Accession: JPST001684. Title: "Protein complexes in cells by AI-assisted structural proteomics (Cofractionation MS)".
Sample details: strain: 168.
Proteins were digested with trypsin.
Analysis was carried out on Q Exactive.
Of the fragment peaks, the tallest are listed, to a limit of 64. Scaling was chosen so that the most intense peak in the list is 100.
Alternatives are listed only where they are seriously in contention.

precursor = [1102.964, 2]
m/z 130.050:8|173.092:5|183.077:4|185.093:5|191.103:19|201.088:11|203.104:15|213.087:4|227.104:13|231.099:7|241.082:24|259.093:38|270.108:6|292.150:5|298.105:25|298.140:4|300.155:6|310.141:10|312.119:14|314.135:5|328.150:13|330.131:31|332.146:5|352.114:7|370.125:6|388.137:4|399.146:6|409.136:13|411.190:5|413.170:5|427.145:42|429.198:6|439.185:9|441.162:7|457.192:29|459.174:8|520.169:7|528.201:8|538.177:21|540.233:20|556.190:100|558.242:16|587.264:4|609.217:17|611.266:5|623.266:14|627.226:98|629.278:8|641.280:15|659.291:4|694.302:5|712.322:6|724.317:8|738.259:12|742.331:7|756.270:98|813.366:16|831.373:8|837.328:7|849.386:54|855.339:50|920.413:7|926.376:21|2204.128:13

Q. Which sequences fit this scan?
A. [Gln->pyro-Glu]-QGEEEAEVAEETAPETETTTA
Reliability: confident, 99%

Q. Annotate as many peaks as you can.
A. 556.190 [b5] | 627.226 [b6] | 756.270 [b7] | 849.386 [y8] | 855.339 [b8] | 427.145 [b4] | 259.093 [EE internal] | 330.131 [EEA internal] | 457.192 [PETE internal] | 298.105 [b3] | 241.082 [EE-H2O internal] | 538.177 [b5-H2O] | 926.376 [b9] | 191.103 [y2] | 609.217 [b6-H2O] | 558.242 [PETET internal] | 203.104 [TT internal] | 312.119 [EEA-H2O internal] | 227.104 [PE internal] | 328.150 [PET internal] | 409.136 [b4-H2O] | 738.259 [b7-H2O] | 201.088 [EA internal] | 310.141 [PET-H2O internal] | 831.373 [y8-H2O] | 459.174 [EEEA internal] | 231.099 [ET internal] | 837.328 [b8-H2O] | 270.108 [a3] | 300.155 [AEV internal] | 370.125 [EEE-H2O internal] | 429.198 [EAEV internal] | 332.146 [TET internal] | 173.092 [y2-H2O] | 292.150 [y3] | 185.093 [TT-H2O internal] | 314.135 [TET-H2O internal] | 388.137 [EEE internal] | 659.291 [PETETT internal] | 183.077 [EA-H2O internal] | 298.140 [APE internal] | 213.087 [ET-H2O internal]

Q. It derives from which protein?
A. Small ribosomal subunit protein uS2 (rpsB, P21464), residues 226 to 246.

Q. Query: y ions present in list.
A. y2, y3 and y8.